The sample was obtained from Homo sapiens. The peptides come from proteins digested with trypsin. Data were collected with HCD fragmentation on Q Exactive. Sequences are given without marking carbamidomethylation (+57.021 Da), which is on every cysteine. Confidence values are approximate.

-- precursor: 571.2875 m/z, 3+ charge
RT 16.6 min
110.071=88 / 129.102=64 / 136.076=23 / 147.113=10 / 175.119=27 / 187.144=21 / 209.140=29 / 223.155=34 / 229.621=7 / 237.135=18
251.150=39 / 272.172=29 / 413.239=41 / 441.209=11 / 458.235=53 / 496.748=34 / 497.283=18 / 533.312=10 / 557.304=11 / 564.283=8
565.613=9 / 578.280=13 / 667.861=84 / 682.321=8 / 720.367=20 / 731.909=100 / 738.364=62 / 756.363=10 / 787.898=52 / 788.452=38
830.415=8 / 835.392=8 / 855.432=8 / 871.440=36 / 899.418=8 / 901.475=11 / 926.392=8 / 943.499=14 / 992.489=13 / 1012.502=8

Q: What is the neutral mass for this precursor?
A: Result 1710.841 Da; calc: (m/z − 1.00728) × 3.

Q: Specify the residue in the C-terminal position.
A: Residue: arginine (R).

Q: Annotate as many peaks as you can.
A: 175.12 y_1 | 458.24 y_4 | 229.62 y_4²⁺ | 557.30 y_5 | 720.37 y_6 | 835.39 y_7 | 738.36 y_12²⁺ | 787.90 y_13²⁺ | 237.14 b_2 | 992.49 b_8 | 496.75 b_8²⁺ | 578.28 b_9²⁺ | 441.21 y_4-NH3 | 209.14 a_2 | 565.61 parent-NH3³⁺ | 110.07 H immonium | 136.08 Y immonium

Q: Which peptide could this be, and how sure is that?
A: HVLRENQDYVPGER
Confidence in the match: secure

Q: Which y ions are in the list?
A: y1, y4, y5, y6, y7, y12 and y13.

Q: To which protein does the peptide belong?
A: Plexin-B1 (PLXNB1, O43157), residues 1856 to 1869.